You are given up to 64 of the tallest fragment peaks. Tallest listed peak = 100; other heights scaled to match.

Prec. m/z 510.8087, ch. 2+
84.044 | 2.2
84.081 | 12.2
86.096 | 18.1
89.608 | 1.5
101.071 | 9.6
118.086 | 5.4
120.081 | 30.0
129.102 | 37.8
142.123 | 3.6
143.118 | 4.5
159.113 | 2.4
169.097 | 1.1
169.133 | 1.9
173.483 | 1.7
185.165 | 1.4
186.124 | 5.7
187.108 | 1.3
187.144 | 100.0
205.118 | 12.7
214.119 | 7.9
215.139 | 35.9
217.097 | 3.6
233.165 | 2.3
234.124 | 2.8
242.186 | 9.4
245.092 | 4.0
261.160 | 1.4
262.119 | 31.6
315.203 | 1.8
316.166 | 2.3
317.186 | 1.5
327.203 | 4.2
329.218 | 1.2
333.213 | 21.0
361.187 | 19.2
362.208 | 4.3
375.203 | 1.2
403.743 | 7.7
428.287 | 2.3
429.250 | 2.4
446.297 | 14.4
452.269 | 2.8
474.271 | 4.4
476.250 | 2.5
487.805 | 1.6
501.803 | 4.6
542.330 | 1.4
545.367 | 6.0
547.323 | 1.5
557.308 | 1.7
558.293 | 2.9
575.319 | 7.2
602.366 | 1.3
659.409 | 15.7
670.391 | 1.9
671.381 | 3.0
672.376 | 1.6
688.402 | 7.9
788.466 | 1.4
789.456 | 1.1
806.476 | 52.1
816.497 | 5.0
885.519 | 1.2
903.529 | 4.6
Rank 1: TLFNVIKSV 99%
Error: +1.3 ppm
Matched intensity: 85%
Cleavages seen: 7 of 8
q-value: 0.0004
Protein: Inositol 1,4,5-trisphosphate-gated calcium channel ITPR3 (ITPR3, Q14573)
Location: 2354-2362
Taxon: Homo sapiens
Residues whose order the peaks leave open: T1-L2
Explained peaks: imm K-NH3 at 84.081, imm L/I at 86.096, y(1) at 118.086, imm F at 120.081, internal-NV-CO at 186.124, y(2)-H2O at 187.108, a(2) at 187.144, y(2) at 205.118, internal-NV at 214.119, b(2) at 215.139, internal-LF-CO at 233.165, internal-FN-CO at 234.124, internal-IK at 242.186, internal-LF at 261.160, internal-FN at 262.119, y(3)-H2O at 315.203, internal-NVI at 327.203, internal-IKS at 329.218, y(3) at 333.213, internal-FNV at 361.187, b(3) at 362.208, internal-LFN at 375.203, y(7)(2+) at 403.743, y(4)-H2O at 428.287, y(4) at 446.297, b(8)(2+) at 452.269, internal-LFNV at 474.271, b(4) at 476.250, prec-H2O(2+) at 501.803, y(5) at 545.367, a(5) at 547.323, b(5)-H2O at 557.308, b(5)-NH3 at 558.293, b(5) at 575.319, y(6) at 659.409, b(6)-H2O at 670.391, b(6)-NH3 at 671.381, b(6) at 688.402, y(7)-H2O at 788.466, y(7)-NH3 at 789.456, y(7) at 806.476, b(7) at 816.497, b(8)-H2O at 885.519, b(8) at 903.529

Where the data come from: The specimen is from Homo sapiens. Recorded for this sample: run type: fraction series; strain: SK-N-MC expressing HLA-A*02:01; material: cells; health: Ewing sarcoma; treatment: interferon gamma; dose: 100 IU/mL; time: 24 h; extract: HLA class I peptides (bb7.2 immunoprecipitation); fraction: 10. The peptides under study were measured in the absence of a protease digestion step. Recorded with HCD fragmentation (instrument: Orbitrap Fusion).